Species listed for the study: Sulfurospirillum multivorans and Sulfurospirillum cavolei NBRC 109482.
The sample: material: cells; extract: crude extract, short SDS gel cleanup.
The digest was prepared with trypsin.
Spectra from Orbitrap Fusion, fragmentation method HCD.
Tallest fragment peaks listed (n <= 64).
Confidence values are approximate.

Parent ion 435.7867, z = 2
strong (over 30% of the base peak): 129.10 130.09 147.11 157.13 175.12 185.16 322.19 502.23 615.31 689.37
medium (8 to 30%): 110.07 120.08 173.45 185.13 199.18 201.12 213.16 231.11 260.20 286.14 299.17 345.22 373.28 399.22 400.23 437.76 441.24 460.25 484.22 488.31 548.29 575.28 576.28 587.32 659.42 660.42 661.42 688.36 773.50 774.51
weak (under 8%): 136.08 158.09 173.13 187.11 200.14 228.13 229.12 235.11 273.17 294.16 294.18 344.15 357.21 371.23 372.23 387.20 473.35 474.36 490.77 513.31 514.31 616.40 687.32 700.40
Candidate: VLADVLIK
Confidence in the match: fairly high, 95%
Other contenders: none close
Error: +0.3 ppm
Source protein: Serine hydroxymethyltransferase (glyA1, A0AA86ALX2)
Residues: 291-298
Species: Sulfurospirillum multivorans
Observed mass: 869.559 Da
Order not shown by the fragments: V1-L2, A3-D4
Peak annotations: 147.11 is y_1 | 260.20 is y_2 | 373.28 is y_3 | 213.16 is b_2 | 399.22 is b_4 | 129.10 is y_1-18 | 130.09 is y_1-17 | 185.16 is a_2 | 371.23 is a_4
Likely co-fragmented peptide: ALLDDLGR (2+), giving 175.12 is y_1 | 185.13 is b_2 | 345.22 is y_3 | 460.25 is y_4 | 575.28 is y_5 | 688.36 is y_6